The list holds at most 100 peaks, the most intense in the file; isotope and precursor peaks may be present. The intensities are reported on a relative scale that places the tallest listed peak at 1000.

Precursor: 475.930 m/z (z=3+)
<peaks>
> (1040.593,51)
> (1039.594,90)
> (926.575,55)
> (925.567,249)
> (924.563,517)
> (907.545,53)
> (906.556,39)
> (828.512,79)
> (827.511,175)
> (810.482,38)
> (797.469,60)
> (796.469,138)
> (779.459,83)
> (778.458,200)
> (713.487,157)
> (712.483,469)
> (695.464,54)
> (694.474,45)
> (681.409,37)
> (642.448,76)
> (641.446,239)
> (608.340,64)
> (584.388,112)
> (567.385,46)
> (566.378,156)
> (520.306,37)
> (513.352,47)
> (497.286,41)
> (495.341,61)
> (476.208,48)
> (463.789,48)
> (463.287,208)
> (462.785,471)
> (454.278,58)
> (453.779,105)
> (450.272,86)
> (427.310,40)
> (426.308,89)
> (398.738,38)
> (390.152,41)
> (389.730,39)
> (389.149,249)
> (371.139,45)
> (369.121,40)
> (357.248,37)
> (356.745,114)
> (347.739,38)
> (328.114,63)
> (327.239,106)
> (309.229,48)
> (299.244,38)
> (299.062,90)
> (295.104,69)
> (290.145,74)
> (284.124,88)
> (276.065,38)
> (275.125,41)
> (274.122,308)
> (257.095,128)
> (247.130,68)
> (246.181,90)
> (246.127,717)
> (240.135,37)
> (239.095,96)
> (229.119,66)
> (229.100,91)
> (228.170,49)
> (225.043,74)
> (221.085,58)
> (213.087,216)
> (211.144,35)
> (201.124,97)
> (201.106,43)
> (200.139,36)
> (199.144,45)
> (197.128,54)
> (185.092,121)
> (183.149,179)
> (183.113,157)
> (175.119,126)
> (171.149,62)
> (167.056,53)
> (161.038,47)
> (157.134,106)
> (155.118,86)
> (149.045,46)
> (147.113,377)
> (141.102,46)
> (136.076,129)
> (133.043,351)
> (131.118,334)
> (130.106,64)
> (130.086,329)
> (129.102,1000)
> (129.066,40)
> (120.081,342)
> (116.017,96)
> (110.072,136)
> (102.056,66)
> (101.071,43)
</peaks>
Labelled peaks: 147.113 y1, 641.446 y5, 712.483 y6, 356.745 y6++, 827.511 y7, 924.563 y8, 462.785 y8++, 1039.594 y9, 274.122 b2, 129.102 y1-H2O, 130.086 y1-NH3, 810.482 y7-NH3, 906.556 y8-H2O, 907.545 y8-NH3, 453.779 y8-H2O++, 246.127 a2, 284.124 internal PDA, 328.114 internal DPD, 389.149 internal C[+57.0215]LD, 495.341 internal PRIK, 133.043 C(cam) immonium, 130.106 y1-H2O iso1, 247.130 a2 iso1, 275.125 b2 iso1, 357.248 y6++ iso1, 390.152 internal C[+57.0215]LD iso1, 454.278 y8-H2O++ iso1, 463.287 y8++ iso1, 463.789 y8++ iso2, 642.448 y5 iso1, 713.487 y6 iso1, 828.512 y7 iso1, 925.567 y8 iso1, 926.575 y8 iso2, 1040.593 y9 iso1
Interpretation: IC[+57.0215]LDPDAPRIKK 90%
Mods: carbamidomethylation on C2; Elemental formula: C62H108N18O18S; Matched intensity: 56%; Backbone bonds with an ion: 7 of 11; From protein: Platelet basic protein (PPBP, P02775); Residues: 104-115; Precursor neutral mass: 1424.768 Da; Residues whose order the peaks leave open: I1-C2, P8-K11

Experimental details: The origin of the sample is Homo sapiens. Supernatant of stimulated PBMCs, analysed by LC-MS/MS on a Q Exactive; technical injections a and b per donor. Sample conditions: material: PBMC supernatant (secretome). Peptides were produced with trypsin as the protease. Fragmentation was carried out by HCD.